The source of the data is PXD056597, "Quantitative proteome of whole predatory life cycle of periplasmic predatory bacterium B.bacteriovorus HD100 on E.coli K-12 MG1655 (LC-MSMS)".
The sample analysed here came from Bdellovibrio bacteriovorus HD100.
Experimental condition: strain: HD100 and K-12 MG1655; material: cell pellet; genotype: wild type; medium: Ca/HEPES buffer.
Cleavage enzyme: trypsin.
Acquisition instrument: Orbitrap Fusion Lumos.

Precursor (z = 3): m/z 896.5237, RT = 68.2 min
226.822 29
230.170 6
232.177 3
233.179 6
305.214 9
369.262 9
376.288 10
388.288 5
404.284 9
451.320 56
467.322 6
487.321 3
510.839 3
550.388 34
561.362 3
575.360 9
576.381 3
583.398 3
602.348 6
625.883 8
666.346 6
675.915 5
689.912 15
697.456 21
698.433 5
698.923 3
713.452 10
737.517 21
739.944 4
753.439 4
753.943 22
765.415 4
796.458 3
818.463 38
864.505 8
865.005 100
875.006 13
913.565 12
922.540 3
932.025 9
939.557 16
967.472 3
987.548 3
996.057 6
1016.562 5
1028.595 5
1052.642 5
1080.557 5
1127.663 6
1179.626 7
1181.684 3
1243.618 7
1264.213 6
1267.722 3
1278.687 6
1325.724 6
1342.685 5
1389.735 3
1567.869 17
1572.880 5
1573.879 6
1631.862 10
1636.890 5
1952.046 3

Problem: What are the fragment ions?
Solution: 305.214 is tag ion | 369.262 is b_1(2+) | 451.320 is y_1 | 467.322 is b_3(2+) | 510.839 is b_4(2+) | 550.388 is y_2 | 575.360 is b_5(2+) | 625.883 is b_6(2+) | 689.912 is b_7(2+) | 697.456 is y_3 | 737.517 is b_1 | 753.943 is b_8(2+) | 818.463 is b_9(2+) | 875.006 is b_10(2+) | 932.025 is b_11(2+) | 939.557 is y_5 | 987.548 is b_12-NH3(2+) | 996.057 is b_12(2+) | 1052.642 is y_6 | 1181.684 is y_7

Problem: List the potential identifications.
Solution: (tmtpro)-K(tmtpro)PVSETQQEINQFVK(tmtpro), 99%
Likely co-fragmented peptide: (tmtpro)-VM(ox)DVDSLYVK(tmtpro), 2+, precursor 897.00. Ions: 666.346 is b_3 | 713.452 is y_3 | 765.415 is b_4 | 913.565 is y_5 | 967.472 is b_6 | 1028.595 is y_6 | 1080.557 is b_7 | 1127.663 is y_7 | 1243.618 is b_8 | 1342.685 is b_9